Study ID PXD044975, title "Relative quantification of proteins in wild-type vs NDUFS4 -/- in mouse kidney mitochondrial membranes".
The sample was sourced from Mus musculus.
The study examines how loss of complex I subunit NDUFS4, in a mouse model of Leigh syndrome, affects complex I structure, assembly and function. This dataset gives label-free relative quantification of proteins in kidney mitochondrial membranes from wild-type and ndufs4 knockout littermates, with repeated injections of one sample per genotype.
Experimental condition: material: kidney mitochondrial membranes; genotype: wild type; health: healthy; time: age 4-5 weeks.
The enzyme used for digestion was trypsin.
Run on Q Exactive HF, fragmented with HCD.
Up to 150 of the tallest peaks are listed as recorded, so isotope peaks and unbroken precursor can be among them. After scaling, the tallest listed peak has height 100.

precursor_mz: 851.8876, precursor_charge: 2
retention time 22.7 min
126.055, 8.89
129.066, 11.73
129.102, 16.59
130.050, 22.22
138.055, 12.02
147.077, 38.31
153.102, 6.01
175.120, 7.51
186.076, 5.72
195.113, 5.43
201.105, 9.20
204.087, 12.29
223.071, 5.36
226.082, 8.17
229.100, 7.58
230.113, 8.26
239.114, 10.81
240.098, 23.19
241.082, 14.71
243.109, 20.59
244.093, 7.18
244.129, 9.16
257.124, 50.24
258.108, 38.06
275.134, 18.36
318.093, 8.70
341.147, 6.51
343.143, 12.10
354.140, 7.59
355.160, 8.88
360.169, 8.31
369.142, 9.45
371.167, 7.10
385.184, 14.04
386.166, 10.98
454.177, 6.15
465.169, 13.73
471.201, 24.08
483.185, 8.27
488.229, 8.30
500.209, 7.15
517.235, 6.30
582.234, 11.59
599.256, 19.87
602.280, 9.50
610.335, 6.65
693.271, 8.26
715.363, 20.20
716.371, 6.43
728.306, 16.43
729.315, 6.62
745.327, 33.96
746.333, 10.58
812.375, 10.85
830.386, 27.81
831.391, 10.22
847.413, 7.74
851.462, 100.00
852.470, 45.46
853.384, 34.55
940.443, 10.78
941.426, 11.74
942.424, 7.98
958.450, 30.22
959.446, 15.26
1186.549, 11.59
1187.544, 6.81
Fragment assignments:
147.08  y1 +Q
275.13  y2 +Q
517.24  y4 +NQ
745.33  y6 +PM
244.13  b2 +KD
602.28  b5 +ETQ
715.36  b6 +L
830.39  b7 +D
958.45  b8 +Q
1186.55  b10 +PM
129.07  y1-H2O
130.05  y1-NH3
257.12  y2-H2O
258.11  y2-NH3
385.18  y3-H2O
386.17  y3-NH3
500.21  y4-NH3
728.31  y6-NH3
355.16  b3-H2O
812.38  b7-H2O
940.44  b8-H2O
941.43  b8-NH3
201.11  PM-CO internal
229.10  PM internal
230.11  TQ internal
243.11  NQ internal
244.09  DQ internal
341.15  DQP internal
343.14  PMN internal
371.17  NQQ internal
471.20  QPMN internal
716.37  b6 isotope
729.32  y6-NH3 isotope
746.33  y6 isotope
831.39  b7 isotope
942.42  b8-NH3 isotope
959.45  b8 isotope
1187.54  b10 isotope
First choice: KDETQLDQPMNQQQ
Reliability: 99%
PTMs: none
Molecular formula: C68H111N21O28S
Precursor error: -1.3 ppm
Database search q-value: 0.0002
Protein match: Multidrug and toxin extrusion protein 1 (Slc47a1, Q8K0H1)
Termini: one end was not made by the enzyme
Stretches of unproven order: K1-D2, E3-Q5, P9-M10, N11-Q12